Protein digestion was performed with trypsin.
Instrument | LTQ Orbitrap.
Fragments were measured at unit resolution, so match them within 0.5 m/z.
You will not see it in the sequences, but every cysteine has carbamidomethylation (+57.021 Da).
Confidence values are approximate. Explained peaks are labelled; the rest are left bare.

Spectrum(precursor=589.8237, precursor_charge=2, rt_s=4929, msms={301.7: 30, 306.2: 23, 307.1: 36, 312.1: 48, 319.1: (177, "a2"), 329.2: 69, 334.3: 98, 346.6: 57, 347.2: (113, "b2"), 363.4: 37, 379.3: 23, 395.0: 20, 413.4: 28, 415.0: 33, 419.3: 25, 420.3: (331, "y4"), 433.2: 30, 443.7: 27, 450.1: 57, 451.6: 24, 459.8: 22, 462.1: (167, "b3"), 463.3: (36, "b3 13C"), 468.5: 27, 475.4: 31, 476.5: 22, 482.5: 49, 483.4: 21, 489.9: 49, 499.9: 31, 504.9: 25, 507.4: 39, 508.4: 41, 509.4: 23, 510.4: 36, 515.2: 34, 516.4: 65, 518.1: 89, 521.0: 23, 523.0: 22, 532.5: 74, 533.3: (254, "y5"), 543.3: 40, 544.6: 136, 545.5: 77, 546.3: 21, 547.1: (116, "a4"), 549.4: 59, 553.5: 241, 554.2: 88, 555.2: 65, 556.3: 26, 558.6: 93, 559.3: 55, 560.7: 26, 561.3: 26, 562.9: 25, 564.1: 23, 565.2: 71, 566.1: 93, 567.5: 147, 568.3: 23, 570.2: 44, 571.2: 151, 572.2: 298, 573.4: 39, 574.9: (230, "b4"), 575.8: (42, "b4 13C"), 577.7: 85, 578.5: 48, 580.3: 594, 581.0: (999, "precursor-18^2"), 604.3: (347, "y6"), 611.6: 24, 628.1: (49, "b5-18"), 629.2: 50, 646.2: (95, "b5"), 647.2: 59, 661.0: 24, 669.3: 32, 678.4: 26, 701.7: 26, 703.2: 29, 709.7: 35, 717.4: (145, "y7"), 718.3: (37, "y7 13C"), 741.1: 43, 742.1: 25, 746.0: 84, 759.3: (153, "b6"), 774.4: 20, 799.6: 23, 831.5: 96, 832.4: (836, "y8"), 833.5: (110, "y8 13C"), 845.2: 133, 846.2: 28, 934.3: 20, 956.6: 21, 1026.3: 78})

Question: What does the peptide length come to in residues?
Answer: Number of residues: 10.

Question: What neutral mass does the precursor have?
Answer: Neutral mass: 1177.633 Da; formula: (m/z − 1.00728) × 2.

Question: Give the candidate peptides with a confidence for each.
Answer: CWDIALGPLK[Label:13C(6)]
Reliability: 99%

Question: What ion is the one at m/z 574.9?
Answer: m/z 574.9 represents b4, namely the first 4 residues (CWDI), charge 1+.

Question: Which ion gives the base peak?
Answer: m/z 581.0 is identified as precursor-18^2, representing the whole peptide after loss of water.

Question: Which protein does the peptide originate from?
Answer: ER membrane protein complex subunit 4 (Emc4, Q9CZX9), residues 69 to 78.

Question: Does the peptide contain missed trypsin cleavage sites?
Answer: None were missed.